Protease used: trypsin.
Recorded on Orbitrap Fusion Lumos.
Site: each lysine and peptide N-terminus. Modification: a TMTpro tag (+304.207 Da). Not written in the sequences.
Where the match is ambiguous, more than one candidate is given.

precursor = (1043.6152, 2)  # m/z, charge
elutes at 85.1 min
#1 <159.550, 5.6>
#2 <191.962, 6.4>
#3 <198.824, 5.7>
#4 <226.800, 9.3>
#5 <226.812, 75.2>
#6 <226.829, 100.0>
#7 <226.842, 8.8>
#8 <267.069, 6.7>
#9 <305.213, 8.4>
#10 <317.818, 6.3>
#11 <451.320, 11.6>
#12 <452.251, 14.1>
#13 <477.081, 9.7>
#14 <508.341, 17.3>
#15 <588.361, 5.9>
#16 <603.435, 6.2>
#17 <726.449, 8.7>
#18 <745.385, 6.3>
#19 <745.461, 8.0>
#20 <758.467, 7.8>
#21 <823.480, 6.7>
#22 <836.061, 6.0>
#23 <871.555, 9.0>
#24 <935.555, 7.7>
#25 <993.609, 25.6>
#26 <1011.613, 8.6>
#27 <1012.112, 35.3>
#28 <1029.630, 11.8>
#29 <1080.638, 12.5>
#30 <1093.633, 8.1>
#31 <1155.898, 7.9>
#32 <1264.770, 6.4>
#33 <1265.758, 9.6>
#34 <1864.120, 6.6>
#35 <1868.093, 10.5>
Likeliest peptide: M[Oxidation]ISGILASPGIAFGK
ID confidence: 99%
Monoisotopic mass: 2085.2153 Da
Precursor error: +0.2 ppm
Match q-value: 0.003
Labelled peaks: 451.320 [y_1]; 508.341 [y_2]; 726.449 [y_4]; 993.609 [y_7]; 1080.638 [y_8]; 1264.770 [y_10]; 452.251 [b_1]; 935.555 [b_6]; 1093.633 [b_8]; 871.555 [b_6-CH4SO]; 1029.630 [b_8-CH4SO]; 1011.613 [precursor-CH4SO²⁺]; 305.213 [tag ion]